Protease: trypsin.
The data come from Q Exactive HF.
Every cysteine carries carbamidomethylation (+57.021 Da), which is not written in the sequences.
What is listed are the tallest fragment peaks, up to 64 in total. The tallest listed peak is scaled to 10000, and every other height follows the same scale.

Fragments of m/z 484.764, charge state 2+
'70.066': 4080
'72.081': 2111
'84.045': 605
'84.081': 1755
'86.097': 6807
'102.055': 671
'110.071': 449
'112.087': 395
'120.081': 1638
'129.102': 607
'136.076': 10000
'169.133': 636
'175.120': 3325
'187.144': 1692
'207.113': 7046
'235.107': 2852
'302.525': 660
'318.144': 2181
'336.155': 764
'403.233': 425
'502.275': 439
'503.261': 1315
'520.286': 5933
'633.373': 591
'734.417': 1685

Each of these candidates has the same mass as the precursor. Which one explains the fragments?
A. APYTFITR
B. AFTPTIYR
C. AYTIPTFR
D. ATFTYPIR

Choose C, AYTIPTFR. Matching b and y ions: 1 for A, 1 for B, 6 for C and 1 for D.

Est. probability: 99%
Peak labels:
ion	m/z
Imm-Y	136.076
a2	207.113
Imm-L/I	86.097
y4	520.286
Imm-P	70.066
y1	175.120
b2	235.107
b3-H2O	318.144
y6	734.417
Imm-F	120.081
y4-NH3	503.261
b3	336.155
y5	633.373
y4-H2O	502.275
Imm-R-NH3	112.087